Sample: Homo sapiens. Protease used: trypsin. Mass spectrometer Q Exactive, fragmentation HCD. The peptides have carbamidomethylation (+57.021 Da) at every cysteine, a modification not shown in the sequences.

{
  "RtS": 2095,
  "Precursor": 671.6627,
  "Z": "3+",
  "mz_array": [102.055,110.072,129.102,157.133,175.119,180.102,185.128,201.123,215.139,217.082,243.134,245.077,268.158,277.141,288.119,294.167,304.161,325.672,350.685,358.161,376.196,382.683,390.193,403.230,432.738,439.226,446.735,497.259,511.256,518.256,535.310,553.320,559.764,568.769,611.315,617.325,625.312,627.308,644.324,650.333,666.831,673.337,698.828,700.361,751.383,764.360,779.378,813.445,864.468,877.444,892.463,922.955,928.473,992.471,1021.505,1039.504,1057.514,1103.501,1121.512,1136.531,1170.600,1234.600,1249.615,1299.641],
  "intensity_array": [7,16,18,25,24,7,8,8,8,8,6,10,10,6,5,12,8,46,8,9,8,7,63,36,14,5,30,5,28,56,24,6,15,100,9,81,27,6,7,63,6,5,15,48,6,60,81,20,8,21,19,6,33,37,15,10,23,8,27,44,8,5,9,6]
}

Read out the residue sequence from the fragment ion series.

Converting the precursor at m/z 671.6627 (3+) to neutral mass gives 2011.966 Da.

Series: y; read from: C-terminus; start: water plus a proton (19.018):
y1 175.119: +156.101 = R
y2 304.161: +129.042 = E
y3 403.230: +99.069 = V
y4 518.256: +115.026 = D
y5 617.325: +99.069 = V
y6 764.360: +147.035 = M(+15.99)
y7 877.444: +113.084 = L/I
y8 992.471: +115.027 = D
y9 1121.512: +129.041 = E
y10 1234.600: +113.088 = L/I
End of the y ladder to MH+: 778.37 = an unresolved gap

The b-ion series, read from the N-terminus, with a start of 1.007 (one proton):
b2 294.167: +293.160 = a gap that could be H + R
b4 535.310: +241.143 = a gap that could be L/I + Q
b5 650.333: +115.023 = a gap consistent with D
b6 779.378: +129.045 = E
b7 892.463: +113.085 = L/I
b8 1021.505: +129.042 = E
b9 1136.531: +115.026 = D
b10 1249.615: +113.084 = L/I

Result: <293.160><241.143><115.023>ELEDLM[Oxidation]VDVER, incomplete where a mass is shown. I and L are not distinguished.

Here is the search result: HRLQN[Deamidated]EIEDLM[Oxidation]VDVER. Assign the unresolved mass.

HR accounts for the 293.160 gap (calc. 293.160).
LQ accounts for the 241.143 gap (calc. 241.143).
N[Deamidated] accounts for the 115.023 gap (calc. 115.027).
Calculated mass 2011.963 Da; observed 2011.966 Da.

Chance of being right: 99%
Annotated peaks: 568.77 (b9^2), 617.33 (y5), 779.38 (b6), 650.33 (b5), 390.19 (b6^2), 764.36 (y6), 518.26 (y4), 700.36 (y6-CH4SO), 325.67 (b5^2), 1136.53 (b9), 992.47 (y8), 403.23 (y3), 928.47 (y8-CH4SO), 446.74 (b7^2), 511.26 (b8^2), 1121.51 (y9), 625.31 (b10^2), 535.31 (b4), 175.12 (y1), 1057.51 (y9-CH4SO), 877.44 (y7), 813.45 (y7-CH4SO), 892.46 (b7), 110.07 (immonium H), 1021.51 (b8), 698.83 (b11^2), 559.76 (b9-H2O^2), 294.17 (b2), 245.08 (int. N[Deamidated]E), 268.16 (b4^2), 1249.62 (b10), 358.16 (int. N[Deamidated]EI), 864.47 (a7), 217.08 (int. N[Deamidated]E-CO), 304.16 (y2), 1103.50 (y9-H2O), 1170.60 (y10-CH4SO), 215.14 (int. EI-CO), 350.69 (y6-CH4SO^2), 382.68 (y6^2), 102.06 (immonium E), 1299.64 (y11-CH4SO), 277.14 (b2-NH3), 751.38 (a6), 243.13 (int. EI), 439.23 (y7^2), 1234.60 (y10)